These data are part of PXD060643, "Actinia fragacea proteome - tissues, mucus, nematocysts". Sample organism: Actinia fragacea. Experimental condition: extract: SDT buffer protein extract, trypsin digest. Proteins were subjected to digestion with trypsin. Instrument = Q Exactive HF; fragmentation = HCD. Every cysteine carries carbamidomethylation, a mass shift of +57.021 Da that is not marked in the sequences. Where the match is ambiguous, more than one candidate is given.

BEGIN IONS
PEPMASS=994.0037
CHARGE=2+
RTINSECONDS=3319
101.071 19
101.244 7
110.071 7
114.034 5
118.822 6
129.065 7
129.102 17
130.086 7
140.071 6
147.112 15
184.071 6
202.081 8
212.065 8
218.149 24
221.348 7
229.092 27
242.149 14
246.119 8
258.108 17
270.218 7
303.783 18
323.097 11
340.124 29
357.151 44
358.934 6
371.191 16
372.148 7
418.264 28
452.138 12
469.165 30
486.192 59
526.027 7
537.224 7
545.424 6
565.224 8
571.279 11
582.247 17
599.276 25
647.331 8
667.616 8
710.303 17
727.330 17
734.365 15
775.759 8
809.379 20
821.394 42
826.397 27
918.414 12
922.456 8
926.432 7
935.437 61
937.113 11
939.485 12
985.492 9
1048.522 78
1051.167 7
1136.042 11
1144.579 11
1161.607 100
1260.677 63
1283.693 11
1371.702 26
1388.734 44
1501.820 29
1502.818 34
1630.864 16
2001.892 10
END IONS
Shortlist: {"NNQELQVLLNSSNDSIAK": 0.99}
Mods: none; Chemical formula: C82H139N25O32; Precursor mass error: -4.5 ppm; Matched intensity: 84%; Source protein: GRIP and coiled-coil domain-containing protein 2-like (LOC116301995, A0A6P8IJG5); Order not fixed by the main ion series: N13-D14, S15-I16
Peaks accounted for:
101.071 immonium Q
129.102 y1-H2O
130.086 y1-NH3
147.112 y1
184.071 int(NS-H2O)
202.081 int(NS)
212.065 b2-NH3
218.149 y2
229.092 b2
242.149 int(LQ)
258.108 int(QE)
340.124 b3-NH3
357.151 b3
371.191 int(QEL)
372.148 int(NQE)
418.264 y4
469.165 b4-NH3
486.192 b4
571.279 a5
582.247 b5-NH3
599.276 b5
647.331 y6
710.303 b6-NH3
727.330 b6
734.365 y7
809.379 b7-NH3
821.394 y8
826.397 b7
918.414 y9-NH3
922.456 b8-NH3
935.437 y9
939.485 b8
985.492 prec-NH3++
1048.522 y10
1144.579 y11-NH3
1161.607 y11
1260.677 y12
1371.702 y13-NH3
1388.734 y13
1501.820 y14
1502.818 y14 13C
1630.864 y15